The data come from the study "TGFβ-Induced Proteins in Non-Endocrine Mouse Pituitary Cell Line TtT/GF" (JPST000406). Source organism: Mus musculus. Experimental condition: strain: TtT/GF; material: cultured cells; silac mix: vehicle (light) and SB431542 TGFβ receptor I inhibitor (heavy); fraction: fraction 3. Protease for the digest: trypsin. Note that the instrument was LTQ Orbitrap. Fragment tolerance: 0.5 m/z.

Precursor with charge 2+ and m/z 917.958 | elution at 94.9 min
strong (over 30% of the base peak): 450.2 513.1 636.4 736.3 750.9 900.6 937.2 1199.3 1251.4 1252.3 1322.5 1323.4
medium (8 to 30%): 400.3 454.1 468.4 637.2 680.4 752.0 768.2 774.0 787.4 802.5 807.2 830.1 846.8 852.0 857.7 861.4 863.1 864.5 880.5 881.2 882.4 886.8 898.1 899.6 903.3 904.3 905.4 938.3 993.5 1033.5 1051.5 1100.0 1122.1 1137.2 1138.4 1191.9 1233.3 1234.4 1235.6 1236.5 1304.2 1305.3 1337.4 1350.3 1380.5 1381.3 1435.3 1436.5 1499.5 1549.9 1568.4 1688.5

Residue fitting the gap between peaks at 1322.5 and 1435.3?
The difference is 112.8, which corresponds to leucine or isoleucine (L/I), residue mass 113.1.

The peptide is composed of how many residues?
Number of residues: 17.

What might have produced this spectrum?
TGQLIANSIWDSVMGDK
Match confidence: 99%
Could also be: n/a

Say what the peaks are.
* 450.2 = y4
* 636.4 = y6
* 750.9 = y7
* 937.2 = y8
* 1137.2 = y10
* 1251.4 = y11
* 1322.5 = y12
* 1435.3 = y13
* 400.3 = b4
* 513.1 = b5
* 1199.3 = b11
* 1688.5 = b16
* 1233.3 = y11-H2O
* 1234.4 = y11-NH3
* 1305.3 = y12-NH3
* 768.2 = b8-NH3
* 881.2 = b9-NH3
* 1499.5 = b14-NH3
* 938.3 = y8 isotope
* 1252.3 = y11 isotope
* 1323.4 = y12 isotope

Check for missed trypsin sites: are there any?
No missed sites.